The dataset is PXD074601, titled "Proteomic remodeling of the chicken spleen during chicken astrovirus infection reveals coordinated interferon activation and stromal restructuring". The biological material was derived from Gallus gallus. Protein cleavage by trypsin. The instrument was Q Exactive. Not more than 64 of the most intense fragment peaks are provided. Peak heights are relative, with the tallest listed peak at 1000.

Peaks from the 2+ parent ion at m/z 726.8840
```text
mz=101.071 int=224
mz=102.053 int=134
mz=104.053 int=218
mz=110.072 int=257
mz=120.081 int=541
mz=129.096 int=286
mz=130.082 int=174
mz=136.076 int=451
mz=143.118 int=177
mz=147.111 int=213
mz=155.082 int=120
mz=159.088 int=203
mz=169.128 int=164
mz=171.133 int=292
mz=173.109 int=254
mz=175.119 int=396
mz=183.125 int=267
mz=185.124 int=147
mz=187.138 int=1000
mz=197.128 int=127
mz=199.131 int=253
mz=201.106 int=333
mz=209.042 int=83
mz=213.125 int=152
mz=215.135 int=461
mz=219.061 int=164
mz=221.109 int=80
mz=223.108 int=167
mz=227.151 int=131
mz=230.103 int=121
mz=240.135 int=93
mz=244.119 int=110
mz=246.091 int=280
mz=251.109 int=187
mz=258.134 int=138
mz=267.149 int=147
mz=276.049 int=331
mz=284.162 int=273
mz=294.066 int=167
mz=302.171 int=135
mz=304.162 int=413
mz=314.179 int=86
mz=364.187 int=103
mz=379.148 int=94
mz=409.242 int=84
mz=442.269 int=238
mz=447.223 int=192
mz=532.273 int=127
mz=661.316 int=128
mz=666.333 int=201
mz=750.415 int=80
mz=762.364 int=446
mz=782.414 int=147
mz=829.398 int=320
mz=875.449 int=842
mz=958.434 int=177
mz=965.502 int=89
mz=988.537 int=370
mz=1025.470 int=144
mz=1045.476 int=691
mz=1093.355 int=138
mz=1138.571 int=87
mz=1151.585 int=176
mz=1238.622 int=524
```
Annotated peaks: 875.449 y7; 1238.622 y10; 136.076 imm. Y; 762.364 y6; 304.162 y2; 175.119 y1; 988.537 y8; 284.162 b3-H2O; 447.223 b4-H2O; 1151.585 y9; 302.171 b3; 661.316 y5; 197.128 b2-H2O; 532.273 y4; 364.187 internal LSY
Candidate: TLSYIITELDER
Reliability: 0.99
PTMs: none
Formula: C64H105N15O23
Calculated mass: 1451.7508 Da
Mass error: +1.8 ppm
Intensity explained: 31%
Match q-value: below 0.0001
From protein: V-type proton ATPase subunit D (ATP6V1D, A0A8V0ZBC9)
Protein's organism: Gallus gallus
Observed mass: 1451.753 Da